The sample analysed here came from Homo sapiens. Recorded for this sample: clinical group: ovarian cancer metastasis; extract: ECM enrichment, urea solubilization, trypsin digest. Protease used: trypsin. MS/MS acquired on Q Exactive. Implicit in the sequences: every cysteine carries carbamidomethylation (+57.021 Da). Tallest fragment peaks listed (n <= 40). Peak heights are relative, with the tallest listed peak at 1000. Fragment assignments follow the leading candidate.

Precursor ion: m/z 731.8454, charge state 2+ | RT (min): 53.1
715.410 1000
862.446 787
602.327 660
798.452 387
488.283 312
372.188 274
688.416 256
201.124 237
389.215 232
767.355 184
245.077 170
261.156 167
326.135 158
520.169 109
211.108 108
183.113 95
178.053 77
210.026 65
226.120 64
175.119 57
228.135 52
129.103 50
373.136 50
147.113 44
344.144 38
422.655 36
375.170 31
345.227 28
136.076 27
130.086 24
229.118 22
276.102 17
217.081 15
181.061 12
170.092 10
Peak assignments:
mz,ion
147.113,y1 +K
261.156,y2 +N
389.215,y3 +Q
488.283,y4 +V
602.327,y5 +N
715.410,y6 +L
862.446,y7 +M(+15.99)
229.118,b2 +EV
344.144,b3 +D
129.103,y1-H2O
130.086,y1-NH3
372.188,y3-NH3
798.452,y7-CH4SO
211.108,b2-H2O
326.135,b3-H2O
201.124,a2
217.081,int DE-CO
228.135,int LN
245.077,int DE
276.102,int QM(+15.99)
373.136,int DEQ
375.170,int M(+15.99)LN
520.169,int DEQM(+15.99)
Peptide call: EVDEQM(+15.99)LNVQNK
Estimated probability: 99%
Modified residues: oxidation on M6 | Mass error: -0.5 ppm | Explained intensity: 84% | Precursor neutral mass: 1461.676 Da